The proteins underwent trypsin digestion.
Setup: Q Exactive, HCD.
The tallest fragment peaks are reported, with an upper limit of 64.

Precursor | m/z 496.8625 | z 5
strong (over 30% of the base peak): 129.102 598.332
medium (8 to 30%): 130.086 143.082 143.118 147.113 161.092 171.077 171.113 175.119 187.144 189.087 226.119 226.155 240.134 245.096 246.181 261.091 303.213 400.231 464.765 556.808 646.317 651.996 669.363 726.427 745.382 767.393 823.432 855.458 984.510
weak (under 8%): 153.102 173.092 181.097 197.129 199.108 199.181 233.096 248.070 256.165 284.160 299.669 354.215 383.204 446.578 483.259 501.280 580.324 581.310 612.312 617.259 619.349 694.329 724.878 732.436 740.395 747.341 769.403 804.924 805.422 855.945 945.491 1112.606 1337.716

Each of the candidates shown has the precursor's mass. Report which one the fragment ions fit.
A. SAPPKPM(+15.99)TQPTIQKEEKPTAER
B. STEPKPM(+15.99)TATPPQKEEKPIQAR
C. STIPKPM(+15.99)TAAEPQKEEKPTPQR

C.

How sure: near certain, 99%
What each peak is: 143.082: internal AA, 161.092: a(2), 171.077: b(2)-18, 171.113: internal PT-28, 173.092: internal TA, 175.119: y(1), 181.097: internal PT-18, 189.087: b(2), 199.108: internal PT, 226.119: internal PQ, 226.155: internal PK, 245.096: internal PM(+15.99), 284.160: b(3)-18, 299.669: y(5)^2+, 354.215: internal PQK, 383.204: y(3)-17, 400.231: y(3), 446.578: y(11)^3+, 483.259: internal EPQK, 501.280: y(4), 556.808: y(9)^2+, 580.324: y(5)-18, 581.310: y(5)-17, 598.332: y(5), 617.259: internal PM(+15.99)TAAE, 651.996: y(17)^3+, 669.363: y(11)^2+, 724.878: y(12)-18^2+, 726.427: y(6), 740.395: internal PQKEEK, 769.403: y(13)^2+, 804.924: y(14)^2+, 805.422: y(14)^2+ M+1, 984.510: y(8), 1112.606: y(9), 1337.716: y(11)